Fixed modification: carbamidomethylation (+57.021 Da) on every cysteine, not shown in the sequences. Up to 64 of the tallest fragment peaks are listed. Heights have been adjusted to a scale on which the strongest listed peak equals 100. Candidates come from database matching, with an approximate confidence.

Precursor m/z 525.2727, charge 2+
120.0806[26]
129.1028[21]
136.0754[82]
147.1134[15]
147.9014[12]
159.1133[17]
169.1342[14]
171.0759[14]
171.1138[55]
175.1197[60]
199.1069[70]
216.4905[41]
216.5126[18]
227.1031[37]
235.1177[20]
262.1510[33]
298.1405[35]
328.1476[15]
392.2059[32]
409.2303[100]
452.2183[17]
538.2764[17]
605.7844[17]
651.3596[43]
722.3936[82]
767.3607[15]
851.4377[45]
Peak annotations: a2+ 171.1138; y1+ 175.1197; b2+ 199.1069; internal PE 227.1031; internal PH 235.1177; internal PEA 298.1405; b3+ 328.1476; y3-NH3+ 392.2059; y3+ 409.2303; y4+ 538.2764; y5+ 651.3596; y6+ 722.3936; y7+ 851.4377
Best candidate: TPEALEPHR
Probability correct: 99%
PTMs: none
Molecular formula: C45H72N14O15
Error: +0.7 ppm
Intensity explained: 64%
Source protein: Ice nucleation protein (PROFUN_00189, A0A2P6P0Y4)
Residues: 691-699
Precursor neutral mass: 1048.531 Da
Peptide ends: one end was not made by the enzyme
Residues the ladder does not order: T1-P2, P7-H8

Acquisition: The proteins had been digested by trypsin. Instrument for these spectra: Q Exactive HF.